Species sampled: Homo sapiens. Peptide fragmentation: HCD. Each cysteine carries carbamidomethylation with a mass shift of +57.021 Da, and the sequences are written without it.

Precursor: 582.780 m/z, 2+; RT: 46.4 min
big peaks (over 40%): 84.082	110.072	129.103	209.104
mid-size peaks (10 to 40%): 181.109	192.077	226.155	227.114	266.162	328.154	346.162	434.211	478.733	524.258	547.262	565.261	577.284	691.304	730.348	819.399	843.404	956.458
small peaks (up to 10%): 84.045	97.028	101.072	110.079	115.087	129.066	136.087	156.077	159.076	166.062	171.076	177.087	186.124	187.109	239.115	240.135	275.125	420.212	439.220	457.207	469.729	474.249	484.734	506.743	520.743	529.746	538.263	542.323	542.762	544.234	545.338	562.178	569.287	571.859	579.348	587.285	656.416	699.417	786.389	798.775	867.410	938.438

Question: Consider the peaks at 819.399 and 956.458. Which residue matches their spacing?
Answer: They sit 137.059 apart, and that matches histidine (H) (residue mass 137.059).

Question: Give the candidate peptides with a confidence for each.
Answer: AHHKFSETHA
P(correct): 0.99

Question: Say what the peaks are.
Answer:
- 227.114: y2
- 457.207: y4
- 544.234: y5
- 691.304: y6
- 819.399: y7
- 956.458: y8
- 478.733: y8 2+
- 547.262: y9 2+
- 209.104: b2
- 346.162: b3
- 474.249: b4
- 938.438: b8
- 469.729: b8 2+
- 538.263: b9 2+
- 328.154: b3-H2O
- 529.746: b9-NH3 2+
- 181.109: a2
- 239.115: int. TH
- 266.162: int. HK
- 275.125: int. HH
- 84.045: imm E-H2O
- 84.082: imm K-NH3
- 110.072: imm H

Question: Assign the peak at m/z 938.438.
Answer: The ion b8 gives the peak at m/z 938.438; it corresponds to the first 8 residues (AHHKFSET), charge 1+.

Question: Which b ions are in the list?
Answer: b2, b3, b4, b8 and b9.

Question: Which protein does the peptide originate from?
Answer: Stearoyl-CoA desaturase (SCD, O00767), residues 159 to 168.

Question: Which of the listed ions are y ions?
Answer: y2, y4, y5, y6, y7, y8 and y9.